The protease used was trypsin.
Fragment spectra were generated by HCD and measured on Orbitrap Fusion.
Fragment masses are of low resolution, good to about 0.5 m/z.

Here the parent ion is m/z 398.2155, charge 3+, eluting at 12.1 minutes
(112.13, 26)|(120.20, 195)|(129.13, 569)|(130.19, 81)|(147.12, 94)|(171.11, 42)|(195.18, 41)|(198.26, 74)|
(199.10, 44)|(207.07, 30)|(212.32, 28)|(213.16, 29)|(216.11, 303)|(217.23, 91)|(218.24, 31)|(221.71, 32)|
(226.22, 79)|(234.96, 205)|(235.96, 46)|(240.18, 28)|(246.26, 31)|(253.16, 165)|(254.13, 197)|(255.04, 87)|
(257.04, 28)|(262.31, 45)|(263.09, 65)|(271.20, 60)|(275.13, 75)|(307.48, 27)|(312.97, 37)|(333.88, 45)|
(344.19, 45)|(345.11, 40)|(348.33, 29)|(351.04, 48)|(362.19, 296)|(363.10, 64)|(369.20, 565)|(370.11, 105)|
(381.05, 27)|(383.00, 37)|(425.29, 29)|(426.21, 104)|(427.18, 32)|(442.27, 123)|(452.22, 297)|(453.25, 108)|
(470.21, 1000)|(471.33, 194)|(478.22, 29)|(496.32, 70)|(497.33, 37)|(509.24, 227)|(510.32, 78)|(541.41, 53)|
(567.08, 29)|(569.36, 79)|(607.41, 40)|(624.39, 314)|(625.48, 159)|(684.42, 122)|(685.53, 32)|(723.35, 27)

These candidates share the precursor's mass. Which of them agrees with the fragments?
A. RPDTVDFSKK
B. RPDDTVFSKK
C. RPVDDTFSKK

Option A, RPDTVDFSKK.

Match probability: 0.99
Interpreted peaks: y1 = 147.12 | y2 = 275.13 | y4 = 509.24 | y5 = 624.39 | y6 = 723.35 | b2 = 254.13 | b3 = 369.20 | b5 = 569.36 | b6 = 684.42 | y3-H2O = 344.19 | b4-H2O = 452.22 | a2 = 226.22 | a4 = 442.27 | a1 or y1-H2O = 129.13 | y3 or y6(2+) = 362.19 | b4 or y8(2+) = 470.21 | imm(F) = 120.20 | b3 13C = 370.11 | y4 13C = 510.32 | y5 13C = 625.48 | b6 13C = 685.53